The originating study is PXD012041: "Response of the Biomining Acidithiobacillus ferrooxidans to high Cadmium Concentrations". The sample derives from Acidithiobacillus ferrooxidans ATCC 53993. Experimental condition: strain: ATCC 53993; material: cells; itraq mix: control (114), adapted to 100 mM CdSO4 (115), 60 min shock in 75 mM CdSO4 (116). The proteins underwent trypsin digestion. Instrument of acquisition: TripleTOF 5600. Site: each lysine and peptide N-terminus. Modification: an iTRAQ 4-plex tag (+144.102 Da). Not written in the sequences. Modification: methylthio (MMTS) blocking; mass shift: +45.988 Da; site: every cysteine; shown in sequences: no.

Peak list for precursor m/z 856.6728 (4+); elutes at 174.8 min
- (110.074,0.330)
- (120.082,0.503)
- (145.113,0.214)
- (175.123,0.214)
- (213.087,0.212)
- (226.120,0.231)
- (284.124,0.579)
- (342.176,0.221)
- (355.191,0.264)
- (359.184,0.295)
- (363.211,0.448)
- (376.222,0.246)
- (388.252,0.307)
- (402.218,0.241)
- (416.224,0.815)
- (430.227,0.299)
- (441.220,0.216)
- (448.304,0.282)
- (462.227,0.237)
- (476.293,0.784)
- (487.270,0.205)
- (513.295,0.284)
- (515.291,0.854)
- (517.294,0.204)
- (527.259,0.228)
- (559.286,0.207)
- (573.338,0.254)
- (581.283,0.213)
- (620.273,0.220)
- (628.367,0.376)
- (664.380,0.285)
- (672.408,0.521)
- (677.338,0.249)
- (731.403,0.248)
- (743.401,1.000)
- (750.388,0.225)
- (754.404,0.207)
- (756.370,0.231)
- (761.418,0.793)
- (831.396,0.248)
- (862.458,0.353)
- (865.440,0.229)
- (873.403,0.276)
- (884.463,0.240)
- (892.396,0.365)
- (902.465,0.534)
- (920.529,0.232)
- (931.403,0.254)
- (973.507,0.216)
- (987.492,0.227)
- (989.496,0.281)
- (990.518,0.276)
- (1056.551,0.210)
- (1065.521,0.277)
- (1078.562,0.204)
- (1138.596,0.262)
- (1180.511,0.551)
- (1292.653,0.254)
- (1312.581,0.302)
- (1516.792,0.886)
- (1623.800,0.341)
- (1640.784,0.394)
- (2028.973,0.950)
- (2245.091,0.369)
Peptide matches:
1. GVDVIDCSSGGMTPDAVIPAGPGFQTPFASAIR - highly likely
Formula: C146[13C]3H235N38[15N]O47S3
Theoretical neutral mass: 3422.6431 Da
Share of listed intensity explained: 37%
Backbone bonds with an ion: 11 of 32
Fragment annotation:
- (110.074,0.330) (n/a)
- (120.082,0.503) (immonium F)
- (145.113,0.214) (n/a)
- (175.123,0.214) (n/a)
- (213.087,0.212) (n/a)
- (226.120,0.231) (n/a)
- (284.124,0.579) (internal-PDA)
- (342.176,0.221) (n/a)
- (355.191,0.264) (n/a)
- (359.184,0.295) (n/a)
- (363.211,0.448) (n/a)
- (376.222,0.246) (n/a)
- (388.252,0.307) (n/a)
- (402.218,0.241) (n/a)
- (416.224,0.815) (b3)
- (430.227,0.299) (n/a)
- (441.220,0.216) (n/a)
- (448.304,0.282) (n/a)
- (462.227,0.237) (n/a)
- (476.293,0.784) (n/a)
- (487.270,0.205) (n/a)
- (513.295,0.284) (n/a)
- (515.291,0.854) (b4)
- (517.294,0.204) (n/a)
- (527.259,0.228) (internal-PAGPGF)
- (559.286,0.207) (n/a)
- (573.338,0.254) (n/a)
- (581.283,0.213) (n/a)
- (620.273,0.220) (n/a)
- (628.367,0.376) (b5)
- (664.380,0.285) (y6)
- (672.408,0.521) (n/a)
- (677.338,0.249) (n/a)
- (731.403,0.248) (n/a)
- (743.401,1.000) (b6)
- (750.388,0.225) (y15-NH3 2+)
- (754.404,0.207) (n/a)
- (756.370,0.231) (n/a)
- (761.418,0.793) (y7)
- (831.396,0.248) (n/a)
- (862.458,0.353) (y8)
- (865.440,0.229) (n/a)
- (873.403,0.276) (n/a)
- (884.463,0.240) (n/a)
- (892.396,0.365) (b7)
- (902.465,0.534) (n/a)
- (920.529,0.232) (n/a)
- (931.403,0.254) (n/a)
- (973.507,0.216) (y9-NH3)
- (987.492,0.227) (n/a)
- (989.496,0.281) (n/a)
- (990.518,0.276) (y9)
- (1056.551,0.210) (n/a)
- (1065.521,0.277) (n/a)
- (1078.562,0.204) (n/a)
- (1138.596,0.262) (n/a)
- (1180.511,0.551) (b11)
- (1292.653,0.254) (n/a)
- (1312.581,0.302) (n/a)
- (1516.792,0.886) (y15)
- (1623.800,0.341) (n/a)
- (1640.784,0.394) (n/a)
- (2028.973,0.950) (n/a)
- (2245.091,0.369) (n/a)